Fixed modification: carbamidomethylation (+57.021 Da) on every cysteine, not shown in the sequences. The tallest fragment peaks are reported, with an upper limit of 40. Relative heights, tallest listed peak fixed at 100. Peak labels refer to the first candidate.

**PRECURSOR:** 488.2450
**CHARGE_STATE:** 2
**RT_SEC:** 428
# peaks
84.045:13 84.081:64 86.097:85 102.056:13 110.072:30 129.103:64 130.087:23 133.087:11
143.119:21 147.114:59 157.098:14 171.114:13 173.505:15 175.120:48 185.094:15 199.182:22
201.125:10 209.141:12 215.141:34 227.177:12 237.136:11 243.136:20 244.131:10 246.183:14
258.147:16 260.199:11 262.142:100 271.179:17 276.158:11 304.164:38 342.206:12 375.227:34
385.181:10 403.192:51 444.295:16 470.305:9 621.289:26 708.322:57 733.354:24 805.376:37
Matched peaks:
imm. E-H2O 84.045
imm. E 102.056
a2 143.119
b2 171.114
y1 175.120
y2 304.164
y7²⁺ 403.192
y5 621.289
y6 708.322
y7 805.376
Hits:
  VAPSTTDER [near certain]
Modified residues: none
Calculated monoisotopic mass: 974.4669 Da
Mass error: +8.8 ppm
Explained intensity: 29%
Peptide ends: one end was not made by the enzyme
Order taken from the database: V1-A2, T5-D7

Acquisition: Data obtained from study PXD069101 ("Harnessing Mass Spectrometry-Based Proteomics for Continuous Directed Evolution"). Sample source (organism): Saccharomyces cerevisiae. Sample conditions: method: nano C18 LC, Orbitrap Fusion DDA, label-free. The peptides result from digestion with trypsin. How were the ions fragmented? By HCD.